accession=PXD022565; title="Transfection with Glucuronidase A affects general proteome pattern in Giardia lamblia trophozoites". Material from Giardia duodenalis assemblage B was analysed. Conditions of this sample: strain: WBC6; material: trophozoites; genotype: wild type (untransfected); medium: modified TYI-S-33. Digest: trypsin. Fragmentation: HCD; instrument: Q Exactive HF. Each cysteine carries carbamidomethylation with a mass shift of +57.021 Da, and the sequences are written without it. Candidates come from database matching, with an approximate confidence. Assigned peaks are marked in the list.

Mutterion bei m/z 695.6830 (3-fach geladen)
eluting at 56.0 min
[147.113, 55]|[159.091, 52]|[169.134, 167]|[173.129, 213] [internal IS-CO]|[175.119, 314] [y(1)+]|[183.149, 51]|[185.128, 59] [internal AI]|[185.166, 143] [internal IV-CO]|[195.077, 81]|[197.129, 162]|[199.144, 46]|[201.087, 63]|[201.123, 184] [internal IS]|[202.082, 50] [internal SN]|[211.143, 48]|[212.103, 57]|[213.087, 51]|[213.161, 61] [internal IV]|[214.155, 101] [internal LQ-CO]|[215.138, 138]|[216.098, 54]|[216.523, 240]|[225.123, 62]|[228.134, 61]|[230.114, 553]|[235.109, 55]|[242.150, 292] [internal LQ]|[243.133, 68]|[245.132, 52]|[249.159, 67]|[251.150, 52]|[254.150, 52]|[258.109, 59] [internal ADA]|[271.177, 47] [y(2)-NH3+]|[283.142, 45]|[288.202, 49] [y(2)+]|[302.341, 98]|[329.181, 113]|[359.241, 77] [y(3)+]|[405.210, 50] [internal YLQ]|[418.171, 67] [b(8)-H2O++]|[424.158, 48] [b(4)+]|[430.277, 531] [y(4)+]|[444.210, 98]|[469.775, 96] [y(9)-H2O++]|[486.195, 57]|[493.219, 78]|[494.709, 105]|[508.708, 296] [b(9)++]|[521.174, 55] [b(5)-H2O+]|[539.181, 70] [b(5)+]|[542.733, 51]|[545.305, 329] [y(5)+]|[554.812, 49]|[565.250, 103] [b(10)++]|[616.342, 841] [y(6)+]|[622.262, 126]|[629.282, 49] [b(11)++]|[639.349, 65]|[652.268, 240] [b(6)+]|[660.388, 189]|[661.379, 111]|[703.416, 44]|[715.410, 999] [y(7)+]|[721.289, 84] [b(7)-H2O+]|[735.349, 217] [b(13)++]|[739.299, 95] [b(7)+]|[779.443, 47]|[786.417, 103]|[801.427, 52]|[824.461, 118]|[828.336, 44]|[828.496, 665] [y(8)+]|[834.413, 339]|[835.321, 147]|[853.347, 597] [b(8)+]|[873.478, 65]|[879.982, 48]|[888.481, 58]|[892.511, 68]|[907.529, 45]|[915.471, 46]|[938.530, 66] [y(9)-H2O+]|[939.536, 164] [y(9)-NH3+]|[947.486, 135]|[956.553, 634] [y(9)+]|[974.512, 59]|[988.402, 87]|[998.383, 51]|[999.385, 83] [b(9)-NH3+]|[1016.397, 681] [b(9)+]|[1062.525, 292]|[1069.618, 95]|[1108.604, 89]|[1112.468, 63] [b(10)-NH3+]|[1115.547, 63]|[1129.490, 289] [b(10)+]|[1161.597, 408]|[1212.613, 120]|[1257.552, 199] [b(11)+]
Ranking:
1) NGHDDISNYLQIVADAAIR [99%]
Calculated mass: 2084.0287 Da; Precursor mass error: -0.7 ppm; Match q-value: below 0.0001; Stretches of unproven order: N1-D4